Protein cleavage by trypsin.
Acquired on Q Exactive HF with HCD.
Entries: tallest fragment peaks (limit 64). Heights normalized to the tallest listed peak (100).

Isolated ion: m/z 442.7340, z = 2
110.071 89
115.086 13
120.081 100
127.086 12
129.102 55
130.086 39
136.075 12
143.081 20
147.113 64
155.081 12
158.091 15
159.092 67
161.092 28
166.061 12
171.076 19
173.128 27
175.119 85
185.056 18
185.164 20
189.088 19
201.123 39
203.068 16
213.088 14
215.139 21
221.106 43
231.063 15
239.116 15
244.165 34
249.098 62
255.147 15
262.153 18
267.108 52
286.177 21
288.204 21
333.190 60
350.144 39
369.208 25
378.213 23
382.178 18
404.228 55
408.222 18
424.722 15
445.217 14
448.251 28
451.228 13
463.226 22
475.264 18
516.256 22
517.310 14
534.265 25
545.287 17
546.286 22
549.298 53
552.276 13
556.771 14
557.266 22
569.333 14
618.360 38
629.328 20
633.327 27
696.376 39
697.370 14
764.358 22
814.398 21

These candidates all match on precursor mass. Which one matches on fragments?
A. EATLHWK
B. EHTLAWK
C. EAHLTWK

EHTLAWK, listed as B. b and y ions that find a matching peak: 4 for A, 8 for B and 5 for C.

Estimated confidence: 0.99
Assignments: 147.113 -> y1 | 333.190 -> y2 | 404.228 -> y3 | 517.310 -> y4 | 618.360 -> y5 | 378.213 -> y6^2 | 267.108 -> b2 | 552.276 -> b5 | 129.102 -> y1-H2O | 130.086 -> y1-NH3 | 369.208 -> y6-H2O^2 | 249.098 -> b2-H2O | 350.144 -> b3-H2O | 463.226 -> b4-H2O | 534.265 -> b5-H2O | 239.116 -> a2 | 286.177 -> TLA internal | 110.071 -> immonium H | 159.092 -> immonium W